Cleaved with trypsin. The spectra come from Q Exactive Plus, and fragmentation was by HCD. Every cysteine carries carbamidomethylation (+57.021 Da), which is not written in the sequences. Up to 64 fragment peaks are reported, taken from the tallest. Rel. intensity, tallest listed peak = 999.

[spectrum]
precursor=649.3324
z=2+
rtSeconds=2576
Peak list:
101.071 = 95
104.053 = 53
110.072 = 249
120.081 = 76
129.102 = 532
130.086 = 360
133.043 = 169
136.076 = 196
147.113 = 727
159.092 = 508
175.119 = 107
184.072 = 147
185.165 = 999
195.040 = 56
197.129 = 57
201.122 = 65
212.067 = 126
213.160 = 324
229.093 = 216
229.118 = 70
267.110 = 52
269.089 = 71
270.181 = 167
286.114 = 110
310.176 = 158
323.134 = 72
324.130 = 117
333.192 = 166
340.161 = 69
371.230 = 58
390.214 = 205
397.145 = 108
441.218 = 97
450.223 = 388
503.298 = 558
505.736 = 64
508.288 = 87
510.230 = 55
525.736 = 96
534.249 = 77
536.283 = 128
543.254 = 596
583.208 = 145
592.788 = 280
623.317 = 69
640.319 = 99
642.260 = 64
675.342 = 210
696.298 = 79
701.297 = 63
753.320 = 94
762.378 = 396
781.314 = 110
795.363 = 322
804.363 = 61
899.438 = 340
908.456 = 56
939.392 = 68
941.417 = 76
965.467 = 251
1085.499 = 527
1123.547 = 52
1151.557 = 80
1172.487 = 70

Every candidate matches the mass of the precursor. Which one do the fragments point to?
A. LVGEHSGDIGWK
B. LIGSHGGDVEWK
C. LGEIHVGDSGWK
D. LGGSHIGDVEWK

Answer A: LVGEHSGDIGWK.

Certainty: secure, 99%
Assigned peaks: 147.113 = y1, 333.192 = y2, 390.214 = y3, 503.298 = y4, 675.342 = y6, 762.378 = y7, 899.438 = y8, 450.223 = y8++, 1085.499 = y10, 543.254 = y10++, 592.788 = y11++, 213.160 = b2, 270.181 = b3, 536.283 = b5, 623.317 = b6, 795.363 = b8, 908.456 = b9, 965.467 = b10, 1151.557 = b11, 129.102 = y1-H2O, 130.086 = y1-NH3, 441.218 = y8-H2O++, 505.736 = y9-H2O++, 534.249 = y10-H2O++, 185.165 = a2, 508.288 = a5, 1123.547 = a11, 640.319 = prec-H2O++, 201.122 = int. DI-CO, 229.118 = int. DI, 267.110 = int. EH, 324.130 = int. GEH, 397.145 = int. HSGD, 110.072 = immonium H, 159.092 = immonium W